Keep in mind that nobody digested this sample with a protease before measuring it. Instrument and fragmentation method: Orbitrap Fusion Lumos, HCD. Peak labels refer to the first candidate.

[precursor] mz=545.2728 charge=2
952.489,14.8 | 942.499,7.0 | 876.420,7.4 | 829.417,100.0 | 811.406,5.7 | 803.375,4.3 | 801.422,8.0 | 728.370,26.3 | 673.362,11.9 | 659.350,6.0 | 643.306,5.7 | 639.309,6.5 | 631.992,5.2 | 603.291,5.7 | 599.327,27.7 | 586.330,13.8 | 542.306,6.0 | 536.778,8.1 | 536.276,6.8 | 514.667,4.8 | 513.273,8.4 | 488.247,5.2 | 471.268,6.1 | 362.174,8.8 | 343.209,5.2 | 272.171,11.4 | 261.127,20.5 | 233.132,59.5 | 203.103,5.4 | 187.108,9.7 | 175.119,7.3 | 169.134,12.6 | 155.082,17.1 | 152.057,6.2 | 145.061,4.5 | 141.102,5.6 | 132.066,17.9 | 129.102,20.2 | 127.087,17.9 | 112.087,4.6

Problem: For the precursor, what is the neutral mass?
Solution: 1088.531 Da; that is (m/z − 1.00728) times 2.

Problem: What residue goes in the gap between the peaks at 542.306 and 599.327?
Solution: The two peaks differ by 57.021; this matches glycine (G), residue mass 57.021.

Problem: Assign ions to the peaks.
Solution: 175.119 (y1 +R), 272.171 (y2 +P), 343.209 (y3 +A), 471.268 (y4 +Q), 542.306 (y5 +A), 599.327 (y6 +G), 728.370 (y7 +E), 829.417 (y8 +T), 942.499 (y9 +I), 261.127 (b2 +M[Oxidation]I), 362.174 (b3 +T), 811.406 (y8-H2O), 233.132 (a2), 513.273 (prec-CH4SO(2+)), 112.087 (imm. R-NH3)

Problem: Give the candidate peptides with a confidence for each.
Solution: M[Oxidation]ITEGAQAPR
Confidence: 0.99

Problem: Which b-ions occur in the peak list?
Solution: b2 and b3.

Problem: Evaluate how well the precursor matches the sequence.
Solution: Expected m/z 545.2715; deviation +2.4 ppm.